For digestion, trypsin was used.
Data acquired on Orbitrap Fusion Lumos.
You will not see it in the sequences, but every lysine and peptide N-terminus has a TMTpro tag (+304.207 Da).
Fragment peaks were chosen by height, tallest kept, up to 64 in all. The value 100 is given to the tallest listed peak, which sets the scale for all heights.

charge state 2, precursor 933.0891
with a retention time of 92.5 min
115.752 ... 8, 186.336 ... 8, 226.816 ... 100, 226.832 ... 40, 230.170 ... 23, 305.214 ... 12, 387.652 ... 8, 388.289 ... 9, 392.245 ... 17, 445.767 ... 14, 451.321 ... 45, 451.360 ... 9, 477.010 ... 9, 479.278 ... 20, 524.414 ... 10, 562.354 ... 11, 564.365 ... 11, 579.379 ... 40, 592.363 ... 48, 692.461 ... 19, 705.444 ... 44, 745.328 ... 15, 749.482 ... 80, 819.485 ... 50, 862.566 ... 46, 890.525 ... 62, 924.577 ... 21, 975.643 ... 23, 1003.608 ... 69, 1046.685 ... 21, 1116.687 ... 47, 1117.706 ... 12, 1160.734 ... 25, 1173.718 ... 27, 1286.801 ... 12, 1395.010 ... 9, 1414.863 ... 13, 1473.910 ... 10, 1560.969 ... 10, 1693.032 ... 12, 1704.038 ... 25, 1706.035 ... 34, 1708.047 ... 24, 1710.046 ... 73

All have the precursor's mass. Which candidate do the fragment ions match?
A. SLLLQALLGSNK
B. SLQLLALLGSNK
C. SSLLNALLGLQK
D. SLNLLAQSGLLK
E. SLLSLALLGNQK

Answer C: SSLLNALLGLQK. Counting the matched b and y ions gives 4 for A, 4 for B, 20 for C, 4 for D and 8 for E.

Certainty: very strong
Fragment assignments:
mz,ion
305.21,cleaved tag
392.25,b1
451.32,y1
479.28,b2
562.35,y2-NH3
564.37,a3
579.38,y2
592.36,b3
692.46,y3
705.44,b4
749.48,y4
819.49,b5
862.57,y5
890.53,b6
924.58,precursor-NH3++
975.64,y6
1003.61,b7
1046.69,y7
1116.69,b8
1160.73,y8
1173.72,b9
1286.80,b10
1414.86,b11
1473.91,y11